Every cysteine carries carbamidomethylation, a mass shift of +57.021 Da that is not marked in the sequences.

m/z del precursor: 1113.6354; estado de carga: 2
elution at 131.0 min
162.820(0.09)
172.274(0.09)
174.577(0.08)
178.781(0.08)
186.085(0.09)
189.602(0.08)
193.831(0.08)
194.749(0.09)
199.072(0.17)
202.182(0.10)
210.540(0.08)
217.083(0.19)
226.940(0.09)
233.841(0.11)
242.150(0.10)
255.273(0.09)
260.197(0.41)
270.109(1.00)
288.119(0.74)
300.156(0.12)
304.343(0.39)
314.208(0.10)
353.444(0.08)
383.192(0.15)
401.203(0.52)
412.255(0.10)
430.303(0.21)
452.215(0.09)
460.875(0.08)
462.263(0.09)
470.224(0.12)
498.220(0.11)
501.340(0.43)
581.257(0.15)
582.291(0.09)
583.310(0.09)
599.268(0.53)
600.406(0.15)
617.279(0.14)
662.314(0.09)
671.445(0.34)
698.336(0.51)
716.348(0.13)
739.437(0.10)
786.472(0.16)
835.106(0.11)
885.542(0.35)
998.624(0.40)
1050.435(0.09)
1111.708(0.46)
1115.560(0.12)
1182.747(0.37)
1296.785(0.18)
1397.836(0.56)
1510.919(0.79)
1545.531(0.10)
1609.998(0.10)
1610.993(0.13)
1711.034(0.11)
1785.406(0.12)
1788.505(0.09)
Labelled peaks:
- 260.20: y2
- 430.30: y4
- 501.34: y5
- 600.41: y6
- 671.45: y7
- 786.47: y8
- 885.54: y9
- 998.62: y10
- 1111.71: y11
- 1182.75: y12
- 1296.79: y13
- 1397.84: y14
- 1510.92: y15
- 1610.00: y16
- 1711.03: y17
- 217.08: b2
- 288.12: b3
- 401.20: b4
- 617.28: b6
- 716.35: b7
- 1115.56: b11
- 199.07: b2-H2O
- 270.11: b3-H2O
- 383.19: b4-H2O
- 498.22: b5-H2O
- 599.27: b6-H2O
- 698.34: b7-H2O
- 242.15: internal AVA
- 300.16: internal ALD
- 314.21: internal TVI
- 412.26: internal NALI
- 1610.99: y16 13C
Sequence: DTALDTVITNALIVDAVAGIIK
Conf.: very high, 99%
Modified residues: none | Chemical formula: C99H172N24O33 | Calculated monoisotopic mass: 2225.2519 Da | Precursor error: +2.0 ppm | Backbone bonds with an ion: 18 of 21 | Precursor neutral mass: 2225.256 Da | Order taken from the database: D1-T2, G19-I20, I21-K22

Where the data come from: The protein sample was treated with trypsin for digestion. Instrument for these spectra: Q Exactive.